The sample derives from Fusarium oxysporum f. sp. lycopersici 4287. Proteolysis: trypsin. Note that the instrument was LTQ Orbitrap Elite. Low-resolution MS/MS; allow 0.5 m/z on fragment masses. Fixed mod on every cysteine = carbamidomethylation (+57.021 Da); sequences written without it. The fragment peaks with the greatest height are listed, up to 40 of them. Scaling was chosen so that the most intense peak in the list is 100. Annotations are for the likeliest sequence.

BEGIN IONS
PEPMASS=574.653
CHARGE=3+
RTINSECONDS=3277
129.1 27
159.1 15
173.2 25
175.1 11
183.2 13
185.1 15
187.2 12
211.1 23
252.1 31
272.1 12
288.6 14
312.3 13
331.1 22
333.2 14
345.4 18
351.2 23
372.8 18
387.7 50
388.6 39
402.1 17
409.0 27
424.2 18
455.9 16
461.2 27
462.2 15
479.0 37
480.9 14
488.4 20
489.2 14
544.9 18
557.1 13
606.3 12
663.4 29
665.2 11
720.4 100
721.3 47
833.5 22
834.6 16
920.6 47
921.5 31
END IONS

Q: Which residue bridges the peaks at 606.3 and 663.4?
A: gap=57.1; residue=glycine (G); residue mass=57.0

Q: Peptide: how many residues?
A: The peptide has 16 residues.

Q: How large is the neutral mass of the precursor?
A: 1720.937 Da, obtained as 3 × (m/z − 1.00728).

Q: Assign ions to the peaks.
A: {"y7": 720.4, "y7 13C": 721.3, "y9": 920.6, "y9 13C": 921.5, "b2": 252.1, "y6": 663.4, "y9(2+)": 461.2, "b3": 351.2, "y8": 833.5, "b6(2+)": 345.4, "b7(2+)": 402.1, "immonium W": 159.1, "y5": 606.3, "y1": 175.1}

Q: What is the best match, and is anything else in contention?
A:
  HNVKPLISIGGWTGSR [99%]